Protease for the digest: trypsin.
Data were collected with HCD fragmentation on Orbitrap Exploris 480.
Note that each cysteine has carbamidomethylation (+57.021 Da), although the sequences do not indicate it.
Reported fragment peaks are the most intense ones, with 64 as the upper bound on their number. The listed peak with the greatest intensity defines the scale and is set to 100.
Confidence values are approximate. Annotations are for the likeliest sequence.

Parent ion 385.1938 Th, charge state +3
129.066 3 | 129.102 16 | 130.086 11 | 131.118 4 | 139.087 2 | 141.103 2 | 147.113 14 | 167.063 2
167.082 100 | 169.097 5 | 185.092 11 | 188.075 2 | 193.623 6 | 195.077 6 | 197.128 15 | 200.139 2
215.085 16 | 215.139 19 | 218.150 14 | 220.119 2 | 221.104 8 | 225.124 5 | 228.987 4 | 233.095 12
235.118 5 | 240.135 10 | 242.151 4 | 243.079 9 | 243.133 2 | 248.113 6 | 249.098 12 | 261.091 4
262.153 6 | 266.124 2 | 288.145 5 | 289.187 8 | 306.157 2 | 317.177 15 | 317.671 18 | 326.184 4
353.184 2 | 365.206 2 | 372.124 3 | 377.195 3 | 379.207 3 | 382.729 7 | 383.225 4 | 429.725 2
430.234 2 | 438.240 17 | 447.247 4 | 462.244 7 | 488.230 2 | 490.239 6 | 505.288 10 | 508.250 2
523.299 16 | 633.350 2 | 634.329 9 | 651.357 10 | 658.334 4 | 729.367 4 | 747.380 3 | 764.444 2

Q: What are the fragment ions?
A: 147.113 -> y1 +K; 218.150 -> y2 +A; 289.187 -> y3 +A; 193.623 -> y4²⁺ +P; 523.299 -> y5 +H; 262.153 -> y5²⁺; 651.357 -> y6 +Q; 326.184 -> y6²⁺; 764.444 -> y7 +I; 382.729 -> y7²⁺; 447.247 -> y8²⁺ +E; 261.091 -> b2 +EM; 129.102 -> y1-H2O; 130.086 -> y1-NH3; 200.139 -> y2-H2O; 634.329 -> y6-NH3; 317.671 -> y6-NH3²⁺; 438.240 -> y8-H2O²⁺; 243.079 -> b2-H2O; 372.124 -> b3-H2O; 233.095 -> a2; 240.135 -> internal PAA; 306.157 -> internal HPA; 377.195 -> internal HPAA; 379.207 -> internal IQH; 508.250 -> internal EIQH

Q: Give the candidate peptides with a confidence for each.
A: EMEIQHPAAK, 99%

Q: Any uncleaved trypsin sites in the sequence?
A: Zero.

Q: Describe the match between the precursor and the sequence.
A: That is an error of -0.1 ppm, since the calculated m/z is 385.1939.

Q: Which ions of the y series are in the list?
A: y1, y2, y3, y4, y5, y6, y7 and y8.